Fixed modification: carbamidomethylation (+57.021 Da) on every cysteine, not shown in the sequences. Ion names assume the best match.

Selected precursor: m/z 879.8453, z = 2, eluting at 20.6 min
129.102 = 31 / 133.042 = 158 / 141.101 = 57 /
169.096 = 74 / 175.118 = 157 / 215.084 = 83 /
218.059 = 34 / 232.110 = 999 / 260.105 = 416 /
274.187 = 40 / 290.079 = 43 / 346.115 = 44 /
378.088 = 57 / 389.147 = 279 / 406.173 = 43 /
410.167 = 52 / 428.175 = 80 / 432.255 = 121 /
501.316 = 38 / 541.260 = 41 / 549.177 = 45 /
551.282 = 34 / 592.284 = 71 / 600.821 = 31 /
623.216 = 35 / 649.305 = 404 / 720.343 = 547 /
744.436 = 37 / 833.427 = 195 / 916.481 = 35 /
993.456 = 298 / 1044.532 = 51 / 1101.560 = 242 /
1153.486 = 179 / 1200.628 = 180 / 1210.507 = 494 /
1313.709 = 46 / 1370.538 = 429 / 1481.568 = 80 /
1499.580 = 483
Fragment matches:
133.042: a1
175.118: y1
218.059: int(CG)
232.110: a2
260.105: b2
274.187: y2
290.079: int(EC)
346.115: int(AGCG)
378.088: int(CGC)
389.147: b3
432.255: y4
549.177: b4
592.284: y5
649.305: y6
720.343: y7
833.427: y8
993.456: y9
1153.486: y10
1210.507: y11
1370.538: y12
1481.568: y13-H2O
1499.580: y13
First choice: CVECGCCIAGCGTVR 99%
Chemical formula: C65H111N23O24S5
Monoisotopic mass: 1757.6776 Da
Intensity explained: 82%
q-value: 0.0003
Order not fixed by the main ion series: C1-V2, G12-T13
Likely interfering peptide: ENTTIVGGAGDKDAIAAR (2+), giving y5 501.316, y7 744.436, y9 916.481, y11 1044.532, y12 1101.560, y13 1200.628, y14 1313.709

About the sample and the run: Recorded for this sample: organism: human gut metagenome; material: feces (ex vivo cultured gut microbiota). The sample was digested using trypsin. Instrument = Orbitrap Exploris 480; fragmentation = HCD.